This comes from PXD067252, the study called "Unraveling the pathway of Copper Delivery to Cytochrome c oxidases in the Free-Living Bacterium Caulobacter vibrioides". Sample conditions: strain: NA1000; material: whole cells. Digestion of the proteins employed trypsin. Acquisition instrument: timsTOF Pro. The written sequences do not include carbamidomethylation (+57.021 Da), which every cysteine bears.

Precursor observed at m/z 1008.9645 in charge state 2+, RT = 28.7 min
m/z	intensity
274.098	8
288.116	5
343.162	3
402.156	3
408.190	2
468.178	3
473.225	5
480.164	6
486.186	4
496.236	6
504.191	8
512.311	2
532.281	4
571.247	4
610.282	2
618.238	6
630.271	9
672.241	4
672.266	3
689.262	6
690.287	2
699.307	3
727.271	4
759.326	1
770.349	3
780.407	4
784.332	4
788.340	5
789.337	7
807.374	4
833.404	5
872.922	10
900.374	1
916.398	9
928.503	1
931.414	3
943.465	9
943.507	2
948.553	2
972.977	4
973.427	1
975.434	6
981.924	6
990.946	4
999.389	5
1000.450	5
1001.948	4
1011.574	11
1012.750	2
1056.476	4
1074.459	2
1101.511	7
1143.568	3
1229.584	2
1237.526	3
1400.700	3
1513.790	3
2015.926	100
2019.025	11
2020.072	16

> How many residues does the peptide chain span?
It contains 20 residues.

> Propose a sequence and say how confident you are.
TGDTEGGAVQGTYGLNYGEK, high

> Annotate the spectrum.
274.10 -> b3; 288.12 -> int. TEG; 486.19 -> b5-H2O; 496.24 -> y4; 504.19 -> b5; 610.28 -> y5; 618.24 -> b7; 689.26 -> b8; 788.34 -> b9; 916.40 -> b10; 943.47 -> y8; 973.43 -> b11; 1000.45 -> precursor-NH3^2+; 1056.48 -> b12-H2O; 1074.46 -> b12; 1101.51 -> y10; 1229.58 -> y11; 1237.53 -> b13

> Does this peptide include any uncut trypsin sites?
No site was missed.

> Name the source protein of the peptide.
TonB-dependent receptor (CCNA_03249, A0A0H3CBW4), residues 183 to 202; number of other genes with the same peptide: 1.

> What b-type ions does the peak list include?
b3, b5, b7, b8, b9, b10, b11, b12 and b13.